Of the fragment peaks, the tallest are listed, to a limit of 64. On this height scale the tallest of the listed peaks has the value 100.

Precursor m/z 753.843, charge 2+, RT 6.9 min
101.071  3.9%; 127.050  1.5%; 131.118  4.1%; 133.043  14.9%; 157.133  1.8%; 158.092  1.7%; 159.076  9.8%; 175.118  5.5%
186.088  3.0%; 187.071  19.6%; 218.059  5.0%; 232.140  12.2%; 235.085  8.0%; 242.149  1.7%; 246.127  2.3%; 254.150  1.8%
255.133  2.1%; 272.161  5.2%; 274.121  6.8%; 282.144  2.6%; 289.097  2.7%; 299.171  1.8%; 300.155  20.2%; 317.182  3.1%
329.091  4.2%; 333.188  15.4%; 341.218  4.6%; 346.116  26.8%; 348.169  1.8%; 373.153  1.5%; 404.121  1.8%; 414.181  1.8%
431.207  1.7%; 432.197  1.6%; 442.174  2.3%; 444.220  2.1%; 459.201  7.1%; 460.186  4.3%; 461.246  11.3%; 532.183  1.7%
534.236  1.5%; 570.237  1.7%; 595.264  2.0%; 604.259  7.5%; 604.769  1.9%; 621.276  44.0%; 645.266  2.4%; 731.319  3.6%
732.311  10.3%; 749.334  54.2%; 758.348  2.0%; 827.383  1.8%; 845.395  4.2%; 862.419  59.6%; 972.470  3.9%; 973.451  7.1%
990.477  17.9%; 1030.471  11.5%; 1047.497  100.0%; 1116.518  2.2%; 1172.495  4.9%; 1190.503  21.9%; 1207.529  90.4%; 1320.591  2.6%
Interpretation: DAIC(cam)GQLQC(cam)QTGR (high)
Modified residues: carbamidomethylation on C4 and carbamidomethylation on C9 | Calculated mass: 1505.6715 Da | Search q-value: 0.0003
Interpreted peaks: 101.071: immonium Q; 133.043: immonium C(cam); 158.092: y1-NH3; 159.076: a2; 175.118: y1; 186.088: GQ internal; 187.071: b2; 218.059: C(cam)G internal; 232.140: y2; 242.149: QL internal; 246.127: IC(cam)-CO internal; 272.161: a3; 274.121: IC(cam) internal; 282.144: b3-H2O; 289.097: QC(cam) internal; 299.171: GQL internal; 300.155: b3; 333.188: y3; 346.116: C(cam)GQ internal; 442.174: b4-H2O; 444.220: y4-NH3; 459.201: IC(cam)GQ internal; 460.186: b4; 461.246: y4; 595.264: y10-H2O²⁺; 621.276: y5; 645.266: b6; 731.319: y6-H2O; 732.311: y6-NH3; 749.334: y6; 758.348: b7; 845.395: y7-NH3; 862.419: y7; 972.470: y8-H2O; 973.451: y8-NH3; 990.477: y8; 1030.471: y9-NH3; 1047.497: y9; 1190.503: y10-NH3; 1207.529: y10

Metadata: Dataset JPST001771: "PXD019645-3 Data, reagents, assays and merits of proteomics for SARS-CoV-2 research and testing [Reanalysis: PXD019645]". The sample: material: cells. Digest: trypsin. Instrument used: Orbitrap Fusion Lumos.